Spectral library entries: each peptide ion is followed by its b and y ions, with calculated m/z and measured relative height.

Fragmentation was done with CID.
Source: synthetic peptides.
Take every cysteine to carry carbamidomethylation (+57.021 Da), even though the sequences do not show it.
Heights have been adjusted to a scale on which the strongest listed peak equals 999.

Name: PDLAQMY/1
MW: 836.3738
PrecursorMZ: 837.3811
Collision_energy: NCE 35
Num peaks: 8
313.122 80 y2
326.171 100 b3
397.208 120 b4
441.180 60 y3
512.217 20 y4
525.267 509 b5
625.301 40 y5
656.307 999 b6

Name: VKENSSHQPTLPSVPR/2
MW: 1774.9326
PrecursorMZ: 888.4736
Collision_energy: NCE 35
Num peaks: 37
272.172 30 y2
357.213 30 b3
371.240 10 y3
458.272 20 y4
471.256 30 b4
497.788 40 y9²⁺
554.773 20 b10²⁺
555.325 509 y5
558.288 20 b5
609.833 20 y11²⁺
611.315 10 b11²⁺
645.320 20 b6
653.349 200 y12²⁺
659.841 20 b12²⁺
668.409 110 y6
703.357 20 b13²⁺
710.371 120 y13²⁺
752.891 30 b14²⁺
769.457 30 y7
774.892 90 y14²⁺
782.379 180 b7
801.418 20 b15²⁺
838.939 100 y15²⁺
866.509 999 y8
910.438 400 b8
994.568 220 y9
1108.538 30 b10
1131.627 130 y10
1218.659 70 y11
1221.622 440 b11
1305.691 40 y12
1318.675 20 b12
1405.707 30 b13
1419.734 30 y13
1504.775 100 b14
1548.776 10 y14
1601.828 10 b15

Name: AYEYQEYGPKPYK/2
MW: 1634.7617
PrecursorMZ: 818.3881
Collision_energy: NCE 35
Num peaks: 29
235.108 60 b2
310.176 80 y2
345.203 10 y6²⁺
364.150 180 b3
407.229 719 y3
527.214 110 b4
535.324 60 y4
555.285 70 y9²⁺
615.277 20 b10²⁺
632.377 290 y5
636.817 939 y10²⁺
655.272 130 b5
663.804 30 b11²⁺
689.398 909 y6
701.338 919 y11²⁺
745.335 50 b12²⁺
782.870 350 y12²⁺
784.315 290 b6
852.461 999 y7
947.378 230 b7
981.504 779 y8
1004.400 200 b8
1101.452 10 b9
1109.563 500 y9
1229.547 190 b10
1272.626 480 y10
1326.600 30 b11
1401.668 230 y11
1489.663 140 b12

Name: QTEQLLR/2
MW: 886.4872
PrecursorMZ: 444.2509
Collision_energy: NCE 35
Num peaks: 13
175.119 629 y1
230.114 60 b2
265.176 20 y4²⁺
288.203 999 y2
329.698 60 y5²⁺
359.156 90 b3
380.222 20 y6²⁺
401.287 669 y3
529.346 300 y4
600.299 20 b5
658.388 220 y5
713.383 40 b6
759.436 30 y6

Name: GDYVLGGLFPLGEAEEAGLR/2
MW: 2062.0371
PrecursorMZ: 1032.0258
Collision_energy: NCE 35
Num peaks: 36
345.224 20 y3
416.262 40 y4
435.187 40 b4
545.304 30 y5
548.271 50 b5
571.296 10 y11²⁺
605.293 30 b6
644.830 20 y12²⁺
662.314 50 b7
674.347 30 y6
745.384 50 y7
758.394 60 y15²⁺
775.398 180 b8
814.936 100 y16²⁺
864.470 30 y17²⁺
874.427 30 y8
922.467 400 b9
931.448 120 y9
946.002 50 y18²⁺
1003.515 60 y19²⁺
1019.520 20 b10
1044.532 20 y10
1132.604 60 b11
1141.585 999 y11
1189.625 20 b12
1288.653 470 y12
1318.668 40 b13
1389.705 20 b14
1401.737 60 y13
1458.759 100 y14
1515.780 210 y15
1518.747 20 b15
1628.864 60 y16
1647.790 20 b16
1718.827 20 b17
1888.933 20 b19

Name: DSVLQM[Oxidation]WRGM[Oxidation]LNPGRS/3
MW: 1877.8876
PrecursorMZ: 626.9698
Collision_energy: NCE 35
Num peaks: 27
203.066 20 b2
302.135 90 b3
395.697 10 y7²⁺
415.219 70 b4
416.225 140 y4
424.208 20 y8²⁺
502.259 210 y9²⁺
516.750 60 b8²⁺
530.268 80 y5
543.277 40 b5
545.261 20 b9²⁺
595.298 300 y10²⁺
618.779 90 b10²⁺
643.352 40 y6
668.816 370 y11²⁺
675.321 60 b11²⁺
690.313 80 b6
732.845 999 y12²⁺
780.869 20 b13²⁺
789.387 909 y13²⁺
790.388 160 y7
809.379 10 b14²⁺
838.922 150 y14²⁺
847.409 100 y8
876.392 30 b7
887.430 50 b15²⁺
1032.493 20 b8

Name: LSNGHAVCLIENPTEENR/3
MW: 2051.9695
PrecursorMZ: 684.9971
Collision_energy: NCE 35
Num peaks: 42
274.127 20 y4²⁺
289.162 50 y2
290.646 20 b6²⁺
315.166 40 b3
324.651 30 y5²⁺
372.188 20 b4
373.177 450 y6²⁺
418.204 120 y3
420.195 70 b8²⁺
430.199 360 y7²⁺
476.737 509 b9²⁺
494.720 140 y8²⁺
509.247 60 b5
533.279 390 b10²⁺
547.247 170 y4
551.262 70 y9²⁺
580.284 130 b6
597.800 470 b11²⁺
607.804 90 y10²⁺
648.295 200 y5
654.822 859 b12²⁺
679.352 120 b7
703.348 100 b13²⁺
737.354 30 y12²⁺
745.348 999 y6
753.872 80 b14²⁺
772.872 30 y13²⁺
818.393 100 b15²⁺
839.383 70 b8
841.402 80 y14²⁺
859.390 649 y7
869.912 70 y15²⁺
882.915 30 b16²⁺
926.934 80 y16²⁺
939.936 180 b17²⁺
952.467 260 b9
970.450 150 y17²⁺
988.433 370 y8
1065.551 170 b10
1101.517 90 y9
1194.594 150 b11
1308.636 100 b12

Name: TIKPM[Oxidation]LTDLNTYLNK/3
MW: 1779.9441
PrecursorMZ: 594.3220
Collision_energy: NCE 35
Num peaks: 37
187.624 230 y3²⁺
215.139 160 b2
261.156 150 y2
294.165 30 b5²⁺
319.679 20 y5²⁺
343.234 50 b3
350.707 40 b6²⁺
374.240 170 y3
376.701 50 y6²⁺
401.231 470 b7²⁺
433.243 120 y7²⁺
440.287 30 b4
458.744 450 b8²⁺
490.756 100 y8²⁺
515.286 470 b9²⁺
537.303 370 y4
541.280 190 y9²⁺
572.308 390 b10²⁺
587.322 90 b5
622.831 150 b11²⁺
638.351 310 y5
671.340 20 y11²⁺
700.406 140 b6
704.363 130 b12²⁺
719.866 160 y12²⁺
752.394 799 y6
760.905 70 b13²⁺
783.913 999 y13²⁺
801.454 549 b7
817.927 80 b14²⁺
840.455 30 y14²⁺
865.478 140 y7
916.481 250 b8
980.505 250 y8
1029.565 50 b9
1081.552 30 y9
1143.608 20 b10

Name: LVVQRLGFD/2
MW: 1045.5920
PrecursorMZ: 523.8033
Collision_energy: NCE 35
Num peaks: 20
213.160 300 b2
281.113 130 y2
298.698 10 b5²⁺
312.228 100 b3
338.135 60 y3
368.193 40 y6²⁺
383.750 30 b7²⁺
417.727 659 y7²⁺
440.287 80 b4
451.219 210 y4
457.285 280 b8²⁺
467.261 110 y8²⁺
596.388 160 b5
607.320 140 y5
709.472 160 b6
735.378 290 y6
766.493 140 b7
834.447 999 y7
913.562 20 b8
933.515 30 y8

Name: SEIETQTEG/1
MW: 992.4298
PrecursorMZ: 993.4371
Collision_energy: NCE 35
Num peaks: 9
434.188 30 y4
459.209 30 b4
535.236 80 y5
560.256 90 b5
664.278 40 y6
688.315 280 b6
777.362 110 y7
789.362 380 b7
918.405 999 b8

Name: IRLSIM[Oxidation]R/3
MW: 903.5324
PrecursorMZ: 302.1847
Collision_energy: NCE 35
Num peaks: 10
175.119 111 y1
218.123 166 y3²⁺
235.658 166 b4²⁺
270.192 166 b2
318.181 111 y5²⁺
322.154 999 y2
383.277 111 b3
396.231 389 y6²⁺
435.238 222 y3
470.309 333 b4

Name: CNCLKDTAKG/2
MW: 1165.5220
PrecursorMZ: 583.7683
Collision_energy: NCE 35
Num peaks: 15
204.134 250 y2
275.171 250 y3
376.219 599 y4
435.112 300 b3
446.686 150 b7²⁺
491.246 250 y5
503.753 100 y9²⁺
546.252 999 b9²⁺
548.196 250 b4
619.341 200 y6
676.291 50 b5
732.425 200 y7
791.317 450 b6
892.365 400 b7
963.402 949 b8

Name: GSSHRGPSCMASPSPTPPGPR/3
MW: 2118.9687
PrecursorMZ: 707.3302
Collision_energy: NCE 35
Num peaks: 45
262.153 54 y5²⁺
272.172 54 y2
312.677 18 y6²⁺
329.193 36 y3
361.203 109 y7²⁺
369.152 36 b4
404.719 18 y8²⁺
426.246 91 y4
453.246 200 y9²⁺
463.698 109 b9²⁺
496.762 73 y10²⁺
523.299 200 y5
525.253 164 b5
529.219 236 b10²⁺
532.280 54 y11²⁺
564.737 400 b11²⁺
582.274 36 b6
597.800 145 y12²⁺
608.253 999 b12²⁺
624.346 127 y6
656.780 109 b13²⁺
677.816 200 y13²⁺
679.327 182 b7
700.296 182 b14²⁺
721.399 309 y7
748.822 36 b15²⁺
766.359 18 b8
769.858 54 y15²⁺
798.369 54 y16²⁺
799.346 127 b16²⁺
808.431 109 y8
847.872 36 b17²⁺
876.419 54 y17²⁺
896.399 54 b18²⁺
905.484 726 y9
924.909 73 b19²⁺
926.390 36 b9
944.949 91 y18²⁺
973.436 54 b20²⁺
988.465 91 y19²⁺
992.516 272 y10
1057.430 54 b10
1063.553 91 y11
1128.467 73 b11
1215.499 127 b12

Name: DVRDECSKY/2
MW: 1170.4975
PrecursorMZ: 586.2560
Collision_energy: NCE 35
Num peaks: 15
182.081 30 y1
310.176 40 y2
371.204 40 b3
397.208 30 y3
479.208 40 y7²⁺
486.231 140 b4
495.719 180 b8²⁺
528.743 999 y8²⁺
557.239 50 y4
615.273 90 b5
686.281 50 y5
775.304 180 b6
801.308 10 y6
862.336 370 b7
990.431 110 b8